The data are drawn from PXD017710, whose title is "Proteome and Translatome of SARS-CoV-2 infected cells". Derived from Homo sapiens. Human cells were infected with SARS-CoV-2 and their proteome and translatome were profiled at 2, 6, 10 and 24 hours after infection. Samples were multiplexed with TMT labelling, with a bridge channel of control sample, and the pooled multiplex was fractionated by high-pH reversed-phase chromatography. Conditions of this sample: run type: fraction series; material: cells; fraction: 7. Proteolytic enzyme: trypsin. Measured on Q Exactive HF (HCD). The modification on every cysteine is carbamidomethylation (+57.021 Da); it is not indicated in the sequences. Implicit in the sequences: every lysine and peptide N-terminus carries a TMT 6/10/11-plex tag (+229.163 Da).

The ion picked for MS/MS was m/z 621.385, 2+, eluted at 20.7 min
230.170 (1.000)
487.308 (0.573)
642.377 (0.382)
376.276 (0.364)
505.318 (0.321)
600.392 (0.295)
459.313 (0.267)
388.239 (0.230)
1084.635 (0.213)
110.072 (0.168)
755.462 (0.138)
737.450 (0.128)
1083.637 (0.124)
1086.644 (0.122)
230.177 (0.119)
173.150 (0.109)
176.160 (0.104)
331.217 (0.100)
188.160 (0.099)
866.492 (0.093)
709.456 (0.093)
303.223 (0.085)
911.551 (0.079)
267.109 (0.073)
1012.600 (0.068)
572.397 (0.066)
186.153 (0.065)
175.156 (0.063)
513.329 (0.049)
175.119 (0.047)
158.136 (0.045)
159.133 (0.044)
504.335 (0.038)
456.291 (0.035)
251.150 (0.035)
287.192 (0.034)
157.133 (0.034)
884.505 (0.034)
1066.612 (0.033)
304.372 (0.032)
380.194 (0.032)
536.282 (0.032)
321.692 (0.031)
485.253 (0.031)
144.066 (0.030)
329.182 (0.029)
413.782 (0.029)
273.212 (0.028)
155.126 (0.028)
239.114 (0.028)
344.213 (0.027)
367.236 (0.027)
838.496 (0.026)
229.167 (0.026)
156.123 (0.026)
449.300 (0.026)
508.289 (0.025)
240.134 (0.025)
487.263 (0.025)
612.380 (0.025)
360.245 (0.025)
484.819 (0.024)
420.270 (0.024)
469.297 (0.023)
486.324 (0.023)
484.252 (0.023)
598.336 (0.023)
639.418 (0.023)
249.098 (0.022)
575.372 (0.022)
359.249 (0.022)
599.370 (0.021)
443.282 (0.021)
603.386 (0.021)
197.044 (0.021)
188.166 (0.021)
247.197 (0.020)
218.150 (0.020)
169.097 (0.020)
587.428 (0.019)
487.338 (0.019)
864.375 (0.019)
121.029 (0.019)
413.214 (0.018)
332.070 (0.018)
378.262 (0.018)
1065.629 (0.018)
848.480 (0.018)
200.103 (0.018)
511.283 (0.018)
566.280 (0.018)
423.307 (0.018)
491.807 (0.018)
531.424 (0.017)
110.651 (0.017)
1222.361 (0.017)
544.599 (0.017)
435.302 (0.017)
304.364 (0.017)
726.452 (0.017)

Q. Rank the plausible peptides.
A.
1. TGVIHEK | almost certain

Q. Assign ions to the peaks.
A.
immonium H: 110.072
whole tag: 230.170
internal-HE-CO: 239.114
internal-HE-H2O: 249.098
internal-IH: 251.150
internal-HE: 267.109
a(1)+: 303.223
b(1)+: 331.217
y(1)-NH3+: 359.249
a(2)+: 360.245
y(1)+: 376.276
internal-IHE: 380.194
b(2)+: 388.239
a(3)+: 459.313
b(3)-H2O+: 469.297
b(3)+: 487.308
y(2)+: 505.318
a(4)+: 572.397
b(4)+: 600.392
prec-H2O++: 612.380
y(3)+: 642.377
a(5)+: 709.456
b(5)+: 737.450
y(4)+: 755.462
a(6)+: 838.496
b(6)-H2O+: 848.480
b(6)+: 866.492
y(6)+: 911.551